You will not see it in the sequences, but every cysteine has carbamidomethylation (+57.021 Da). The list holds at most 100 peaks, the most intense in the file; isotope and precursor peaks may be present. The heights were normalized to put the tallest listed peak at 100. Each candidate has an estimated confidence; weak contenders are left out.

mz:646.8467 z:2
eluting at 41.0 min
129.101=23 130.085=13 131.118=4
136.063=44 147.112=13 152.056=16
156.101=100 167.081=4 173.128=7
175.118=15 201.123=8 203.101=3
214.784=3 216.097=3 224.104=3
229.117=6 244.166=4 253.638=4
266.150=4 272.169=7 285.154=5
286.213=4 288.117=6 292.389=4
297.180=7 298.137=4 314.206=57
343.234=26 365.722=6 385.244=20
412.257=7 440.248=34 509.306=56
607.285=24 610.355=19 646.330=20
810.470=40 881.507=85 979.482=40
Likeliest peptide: not identified

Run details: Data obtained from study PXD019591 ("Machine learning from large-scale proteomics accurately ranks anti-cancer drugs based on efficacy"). The sample derives from Homo sapiens. Sample details: material: cancer cell line. enzyme=trypsin. Measurements were performed with Q Exactive Plus as the instrument.